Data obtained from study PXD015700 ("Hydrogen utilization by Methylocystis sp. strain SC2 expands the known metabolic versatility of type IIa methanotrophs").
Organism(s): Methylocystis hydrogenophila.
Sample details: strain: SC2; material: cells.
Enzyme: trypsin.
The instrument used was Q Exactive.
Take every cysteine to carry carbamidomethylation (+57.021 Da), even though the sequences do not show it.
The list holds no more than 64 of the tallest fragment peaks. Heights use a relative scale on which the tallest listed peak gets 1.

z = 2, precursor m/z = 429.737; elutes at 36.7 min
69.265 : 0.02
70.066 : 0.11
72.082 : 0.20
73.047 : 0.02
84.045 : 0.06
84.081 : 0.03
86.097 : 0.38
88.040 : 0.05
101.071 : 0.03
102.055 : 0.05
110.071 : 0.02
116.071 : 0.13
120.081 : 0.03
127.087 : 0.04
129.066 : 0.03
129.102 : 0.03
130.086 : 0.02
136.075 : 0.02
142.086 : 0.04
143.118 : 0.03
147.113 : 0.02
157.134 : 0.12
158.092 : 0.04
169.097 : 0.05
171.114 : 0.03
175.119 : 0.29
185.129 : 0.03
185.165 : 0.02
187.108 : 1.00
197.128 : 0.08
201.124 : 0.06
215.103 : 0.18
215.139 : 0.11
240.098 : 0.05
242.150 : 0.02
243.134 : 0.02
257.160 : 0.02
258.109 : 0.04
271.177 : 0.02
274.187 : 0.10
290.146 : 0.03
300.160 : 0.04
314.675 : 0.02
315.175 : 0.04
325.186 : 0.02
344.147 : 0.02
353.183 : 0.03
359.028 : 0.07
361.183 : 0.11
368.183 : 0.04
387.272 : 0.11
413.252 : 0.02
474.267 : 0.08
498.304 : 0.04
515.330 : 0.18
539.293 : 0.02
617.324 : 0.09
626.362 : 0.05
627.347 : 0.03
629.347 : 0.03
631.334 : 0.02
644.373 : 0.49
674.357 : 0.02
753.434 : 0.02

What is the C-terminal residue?
That is arginine (R).

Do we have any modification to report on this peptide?
No, there is none to report.

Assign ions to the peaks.
175.12 [y1 +R] | 274.19 [y2 +V] | 387.27 [y3 +I] | 515.33 [y4 +Q] | 644.37 [y5 +E] | 215.10 [b2 +DV] | 344.15 [b3 +E] | 158.09 [y1-NH3] | 257.16 [y2-NH3] | 498.30 [y4-NH3] | 626.36 [y5-H2O] | 627.35 [y5-NH3] | 88.04 [a1] | 187.11 [a2] | 240.10 [internal-EQ-H2O] | 242.15 [internal-QI] | 258.11 [internal-EQ] | 72.08 [immonium V] | 84.05 [immonium E-H2O] | 86.10 [immonium L/I] | 101.07 [immonium Q] | 102.06 [immonium E]

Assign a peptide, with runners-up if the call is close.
{"DVEQIVR": "confident, 98%"}

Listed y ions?
y1, y2, y3, y4 and y5.

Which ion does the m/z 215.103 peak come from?
Identity of m/z 215.103: b2 - the first 2 residues (DV), charge 1+.

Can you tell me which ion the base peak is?
What appears at m/z 187.108 is a2, namely the first 2 residues (DV), charge 1+, minus CO.

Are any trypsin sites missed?
It has none.